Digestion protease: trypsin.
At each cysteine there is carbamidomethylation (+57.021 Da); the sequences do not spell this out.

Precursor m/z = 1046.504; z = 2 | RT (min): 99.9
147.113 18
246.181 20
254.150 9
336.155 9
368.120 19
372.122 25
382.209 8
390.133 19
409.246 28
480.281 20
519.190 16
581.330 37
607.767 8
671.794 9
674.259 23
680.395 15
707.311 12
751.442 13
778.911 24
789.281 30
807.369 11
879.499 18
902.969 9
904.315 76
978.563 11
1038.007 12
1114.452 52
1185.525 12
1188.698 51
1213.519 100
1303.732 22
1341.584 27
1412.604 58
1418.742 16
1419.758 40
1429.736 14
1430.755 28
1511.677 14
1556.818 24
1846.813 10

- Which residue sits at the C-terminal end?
  K, that is, lysine.

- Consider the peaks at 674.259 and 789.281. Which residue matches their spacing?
  The interval measures 115.022 and matches aspartate (D), residue mass 115.027.

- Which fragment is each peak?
  y1 +K (147.113) | y2 +V (246.181) | y3 +Y (409.246) | y4 +A (480.281) | y5 +T (581.330) | y6 +V (680.395) | y7 +A (751.442) | y8 +Q (879.499) | y9 +V (978.563) | y11 +PL (1188.698) | y12 +D (1303.732) | y13 +D (1418.742) | b3 +(+42.01)-MDT (390.133) | b5 +FH (674.259) | b6 +D (789.281) | b7 +D (904.315) | b9 +PL (1114.452) | b10 +V (1213.519) | b11 +Q (1341.584) | b12 +A (1412.604) | b13 +V (1511.677) | b16 +TAY (1846.813) | b3-H2O (372.122) | b4-H2O (519.190) | a10 (1185.525) | p-NH3++ (1038.007) | int TAY (336.155) | int HDD (368.120)

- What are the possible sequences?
  (+42.01)-MDTFHDDPLVQAVTAYVK (99%)

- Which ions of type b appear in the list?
  b3, b5, b6, b7, b9, b10, b11, b12, b13 and b16.

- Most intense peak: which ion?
  m/z 1213.519 = b10; the first 10 residues (MDTFHDDPLV), charge 1+.

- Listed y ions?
  y1, y2, y3, y4, y5, y6, y7, y8, y9, y11, y12 and y13.